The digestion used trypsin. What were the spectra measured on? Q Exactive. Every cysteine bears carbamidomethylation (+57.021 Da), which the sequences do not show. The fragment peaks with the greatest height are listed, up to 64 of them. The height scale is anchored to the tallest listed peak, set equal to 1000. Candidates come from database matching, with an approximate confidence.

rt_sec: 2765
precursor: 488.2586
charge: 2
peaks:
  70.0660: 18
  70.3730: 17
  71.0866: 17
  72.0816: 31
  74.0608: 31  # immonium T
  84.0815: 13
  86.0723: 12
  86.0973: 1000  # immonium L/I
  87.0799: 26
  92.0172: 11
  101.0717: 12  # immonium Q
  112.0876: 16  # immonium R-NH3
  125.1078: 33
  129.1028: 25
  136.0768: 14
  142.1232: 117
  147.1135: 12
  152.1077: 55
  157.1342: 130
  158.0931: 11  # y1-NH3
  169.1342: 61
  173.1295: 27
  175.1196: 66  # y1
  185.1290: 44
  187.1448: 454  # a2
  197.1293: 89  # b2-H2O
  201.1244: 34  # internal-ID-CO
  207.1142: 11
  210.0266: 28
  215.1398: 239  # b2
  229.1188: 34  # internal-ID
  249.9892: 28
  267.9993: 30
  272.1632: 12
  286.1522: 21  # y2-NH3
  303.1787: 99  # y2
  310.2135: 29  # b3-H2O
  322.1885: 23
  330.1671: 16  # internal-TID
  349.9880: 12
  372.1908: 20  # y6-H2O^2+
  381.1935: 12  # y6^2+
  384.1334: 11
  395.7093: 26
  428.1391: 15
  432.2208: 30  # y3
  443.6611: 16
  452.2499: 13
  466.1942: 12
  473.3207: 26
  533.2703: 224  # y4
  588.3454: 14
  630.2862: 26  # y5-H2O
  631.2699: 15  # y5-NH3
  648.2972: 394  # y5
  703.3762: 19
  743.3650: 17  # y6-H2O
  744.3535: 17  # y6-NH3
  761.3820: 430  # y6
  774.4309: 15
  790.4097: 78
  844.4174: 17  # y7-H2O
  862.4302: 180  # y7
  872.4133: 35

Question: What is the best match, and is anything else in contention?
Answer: LTIDTEQR
Est. probability: 99%

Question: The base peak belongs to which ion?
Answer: The signal at m/z 86.0973 is annotated immonium L/I: the immonium ion of leucine or isoleucine.

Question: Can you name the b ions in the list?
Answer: b2.

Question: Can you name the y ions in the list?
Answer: y1, y2, y3, y4, y5, y6 and y7.

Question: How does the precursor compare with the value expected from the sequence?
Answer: Calculated m/z 488.2589 implies an error of -0.6 ppm.